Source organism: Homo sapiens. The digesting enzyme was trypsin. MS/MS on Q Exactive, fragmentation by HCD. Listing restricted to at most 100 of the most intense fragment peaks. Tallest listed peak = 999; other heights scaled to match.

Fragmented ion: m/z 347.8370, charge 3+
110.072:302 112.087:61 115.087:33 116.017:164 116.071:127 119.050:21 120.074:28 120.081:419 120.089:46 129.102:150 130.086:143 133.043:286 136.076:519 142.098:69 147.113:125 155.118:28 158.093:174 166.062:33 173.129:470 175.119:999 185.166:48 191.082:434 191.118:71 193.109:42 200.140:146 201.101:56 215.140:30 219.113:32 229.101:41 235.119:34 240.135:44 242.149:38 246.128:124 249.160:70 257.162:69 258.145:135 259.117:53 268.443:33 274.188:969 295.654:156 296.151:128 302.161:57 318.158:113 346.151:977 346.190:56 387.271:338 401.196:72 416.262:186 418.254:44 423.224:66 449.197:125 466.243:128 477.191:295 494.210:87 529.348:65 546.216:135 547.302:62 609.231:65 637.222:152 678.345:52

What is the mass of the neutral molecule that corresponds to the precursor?
From (m/z − 1.00728) × 3 we get 1040.489 Da.

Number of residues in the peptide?
Residue count: 8.

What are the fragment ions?
175.119 (y1 +R), 274.188 (y2 +V), 387.271 (y3 +L), 547.302 (y4 +C[Carbamidomethyl]), 678.345 (y5 +M), 158.093 (y1-NH3), 257.162 (y2-NH3), 346.151 (b3-H2O), 477.191 (b4-H2O), 637.222 (b5-H2O), 235.119 (internal-PH), 110.072 (imm. H), 112.087 (imm. R-NH3), 133.043 (imm. C(cam))

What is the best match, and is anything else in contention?
EPHMC[Carbamidomethyl]LVR - 99%